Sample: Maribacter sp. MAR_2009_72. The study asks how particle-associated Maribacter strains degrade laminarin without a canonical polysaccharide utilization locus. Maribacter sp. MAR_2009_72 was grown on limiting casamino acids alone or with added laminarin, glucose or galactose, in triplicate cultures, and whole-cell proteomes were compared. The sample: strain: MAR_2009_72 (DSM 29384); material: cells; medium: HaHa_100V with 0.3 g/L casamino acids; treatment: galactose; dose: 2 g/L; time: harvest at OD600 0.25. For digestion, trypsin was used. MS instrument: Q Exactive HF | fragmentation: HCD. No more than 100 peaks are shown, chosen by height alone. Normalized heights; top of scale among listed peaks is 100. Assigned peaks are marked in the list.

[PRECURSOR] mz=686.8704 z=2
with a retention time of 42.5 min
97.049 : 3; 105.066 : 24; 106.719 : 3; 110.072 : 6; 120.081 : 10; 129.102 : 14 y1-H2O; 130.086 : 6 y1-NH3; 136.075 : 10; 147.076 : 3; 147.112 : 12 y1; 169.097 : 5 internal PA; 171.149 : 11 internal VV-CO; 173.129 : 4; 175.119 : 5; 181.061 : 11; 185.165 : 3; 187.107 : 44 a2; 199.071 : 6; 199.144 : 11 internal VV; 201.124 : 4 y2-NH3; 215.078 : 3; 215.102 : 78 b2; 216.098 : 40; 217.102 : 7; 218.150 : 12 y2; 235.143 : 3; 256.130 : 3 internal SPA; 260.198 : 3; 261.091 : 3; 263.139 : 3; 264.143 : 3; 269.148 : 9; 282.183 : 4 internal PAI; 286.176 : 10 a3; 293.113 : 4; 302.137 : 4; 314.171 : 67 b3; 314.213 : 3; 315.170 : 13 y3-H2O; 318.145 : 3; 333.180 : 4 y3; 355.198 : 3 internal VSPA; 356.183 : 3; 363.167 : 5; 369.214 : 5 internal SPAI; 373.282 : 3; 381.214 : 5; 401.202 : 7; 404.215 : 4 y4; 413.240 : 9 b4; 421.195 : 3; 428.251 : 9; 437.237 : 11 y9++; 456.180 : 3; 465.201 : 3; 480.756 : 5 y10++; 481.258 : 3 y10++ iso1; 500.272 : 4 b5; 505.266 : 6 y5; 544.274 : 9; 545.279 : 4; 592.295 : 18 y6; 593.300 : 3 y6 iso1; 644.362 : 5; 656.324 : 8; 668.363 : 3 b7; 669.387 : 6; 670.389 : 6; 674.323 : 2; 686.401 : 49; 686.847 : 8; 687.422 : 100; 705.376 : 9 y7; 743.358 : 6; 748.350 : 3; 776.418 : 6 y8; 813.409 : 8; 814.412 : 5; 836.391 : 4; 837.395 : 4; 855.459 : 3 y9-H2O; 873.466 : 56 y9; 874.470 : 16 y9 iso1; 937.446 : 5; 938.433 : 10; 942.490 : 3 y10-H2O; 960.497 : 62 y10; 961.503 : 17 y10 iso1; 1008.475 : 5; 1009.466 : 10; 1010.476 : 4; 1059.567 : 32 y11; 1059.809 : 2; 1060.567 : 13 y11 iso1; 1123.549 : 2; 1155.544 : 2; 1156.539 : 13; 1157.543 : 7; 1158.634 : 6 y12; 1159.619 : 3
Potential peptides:
- DVVVSPAISTADAK (confidence 0.99)
Modifications: none; Molecular formula: C59H101N15O22; Precursor error: +1.2 ppm; Cleavages seen: 12 of 13